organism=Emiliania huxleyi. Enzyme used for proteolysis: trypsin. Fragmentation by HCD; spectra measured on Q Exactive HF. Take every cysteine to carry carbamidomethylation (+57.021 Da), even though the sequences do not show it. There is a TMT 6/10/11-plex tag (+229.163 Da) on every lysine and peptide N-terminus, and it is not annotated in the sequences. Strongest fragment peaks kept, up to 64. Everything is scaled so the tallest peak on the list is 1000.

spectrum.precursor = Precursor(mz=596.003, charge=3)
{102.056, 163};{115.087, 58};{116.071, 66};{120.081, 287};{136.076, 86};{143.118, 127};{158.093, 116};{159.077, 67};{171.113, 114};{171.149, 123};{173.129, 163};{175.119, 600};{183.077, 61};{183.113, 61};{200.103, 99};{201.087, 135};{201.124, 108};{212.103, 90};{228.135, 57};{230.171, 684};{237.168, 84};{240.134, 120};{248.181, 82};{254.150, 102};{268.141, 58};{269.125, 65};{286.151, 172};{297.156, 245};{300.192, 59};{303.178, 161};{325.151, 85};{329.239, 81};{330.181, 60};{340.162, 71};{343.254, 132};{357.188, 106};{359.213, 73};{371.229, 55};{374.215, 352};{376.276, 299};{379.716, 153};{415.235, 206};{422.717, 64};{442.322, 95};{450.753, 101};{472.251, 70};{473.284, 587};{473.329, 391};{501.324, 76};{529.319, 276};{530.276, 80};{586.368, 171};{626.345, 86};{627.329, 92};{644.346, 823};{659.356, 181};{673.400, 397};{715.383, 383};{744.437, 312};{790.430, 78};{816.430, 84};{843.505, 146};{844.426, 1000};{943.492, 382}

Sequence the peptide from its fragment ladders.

Precursor m/z 596.003 at 3+ works out to 1784.987 Da neutral mass.

Series: y; read from: C-terminus; start: water plus a proton (19.018):
y1 175.119: +156.101 = R
y2 303.178: +128.059 = Q
y3 374.215: +71.037 = A
y4 473.284: +99.069 = V
y5 586.368: +113.084 = L/I
y6 673.400: +87.032 = S
y7 744.437: +71.037 = A
y8 843.505: +99.068 = V
Last y ion to whole peptide (MH+): 942.49 = a stretch of undetermined residues

The b ions, taken from the N-terminus, build up from a proton (1.007):
b1 359.213: +358.206 = E with the terminal +229.16
b3 529.319: +170.106 = maybe A + V, or G + L/I; order not shown
b4 644.346: +115.027 = D
b5 715.383: +71.037 = A
b6 844.426: +129.043 = E
b7 943.492: +99.066 = V

Result: E(170.106 Da)DAEVVASLVAQR, incomplete where a mass is shown. Leu and Ile weigh the same, so both are written L.

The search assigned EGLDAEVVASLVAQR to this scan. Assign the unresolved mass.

170.106: GL, 170.106 by calculation
The whole peptide comes to 1784.984 Da, against 1784.987 measured.

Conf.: near certain, 99%
Labelled peaks: {"b6+": 844.426, "b4+": 644.346, "whole tag": 230.171, "y1+": 175.119, "y4+": 473.284, "y6+": 673.400, "b5+": 715.383, "b7+": 943.492, "y3+": 374.215, "y7+": 744.437, "b3+": 529.319, "y2-NH3+": 286.151, "y5+": 586.368, "immonium E": 102.056, "int SL-CO": 173.129, "y2+": 303.178, "y8+": 843.505, "int AE": 201.087, "int GL-CO": 143.118, "y1-NH3+": 158.093, "int GL": 171.113, "int SL": 201.124, "y3-NH3+": 357.188, "int AQ": 200.103, "a6+": 816.430, "a3+": 501.324, "b1+": 359.213, "int AS": 159.077, "int SL-H2O": 183.113, "int AE-H2O": 183.077, "int SLV": 300.192, "int VASL": 371.229}